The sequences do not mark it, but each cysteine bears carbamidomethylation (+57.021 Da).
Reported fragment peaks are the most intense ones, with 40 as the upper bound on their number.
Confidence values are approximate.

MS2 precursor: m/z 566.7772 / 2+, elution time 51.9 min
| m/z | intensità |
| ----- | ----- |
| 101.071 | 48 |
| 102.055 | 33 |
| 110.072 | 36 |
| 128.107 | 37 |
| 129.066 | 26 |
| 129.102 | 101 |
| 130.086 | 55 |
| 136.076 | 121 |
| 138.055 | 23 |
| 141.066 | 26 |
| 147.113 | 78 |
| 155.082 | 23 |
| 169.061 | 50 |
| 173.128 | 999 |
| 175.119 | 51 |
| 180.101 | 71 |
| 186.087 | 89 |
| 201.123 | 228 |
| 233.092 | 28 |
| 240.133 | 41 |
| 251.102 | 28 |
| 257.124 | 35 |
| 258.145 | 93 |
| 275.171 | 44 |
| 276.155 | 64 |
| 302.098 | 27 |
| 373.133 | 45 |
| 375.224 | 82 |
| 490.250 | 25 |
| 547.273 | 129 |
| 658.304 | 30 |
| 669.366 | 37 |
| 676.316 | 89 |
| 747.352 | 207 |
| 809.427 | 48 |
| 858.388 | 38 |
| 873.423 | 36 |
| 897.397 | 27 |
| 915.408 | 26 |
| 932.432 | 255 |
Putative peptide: SLGQAEGDVEK
Probability correct: 0.99
Theoretical neutral mass: 1131.5408 Da
Error: -0.8 ppm
Cleavages seen: 9 of 10
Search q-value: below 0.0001
Protein's organism: Bordetella bronchiseptica
Interpreted peaks: Q immonium 101.07, E immonium 102.06, y1-H2O 129.10, y1-NH3 130.09, y1 147.11, a2 173.13, internal GQ 186.09, b2 201.12, b3-H2O 240.13, internal GQA 257.12, b3 258.15, y2 276.16, internal EGD 302.10, internal AEGD 373.13, y3 375.22, y4 490.25, y5 547.27, y6-H2O 658.30, y6 676.32, y7 747.35, y8-NH3 858.39, y9-NH3 915.41, y9 932.43

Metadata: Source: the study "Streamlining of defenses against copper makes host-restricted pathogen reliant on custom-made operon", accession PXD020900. The material is from Bordetella bronchiseptica. French press lysis; ultracentrifugation into soluble and insoluble fractions; short SDS-PAGE stacking, one gel slice per sample, in-gel trypsin digestion; nanoLC C18 500 mm, 170 min gradient; Q Exactive HCD top-15 DDA. The sample: material: cells; medium: Stainer-Scholte medium. Digestion of the proteins employed trypsin. Mass spectrometer used: Q Exactive.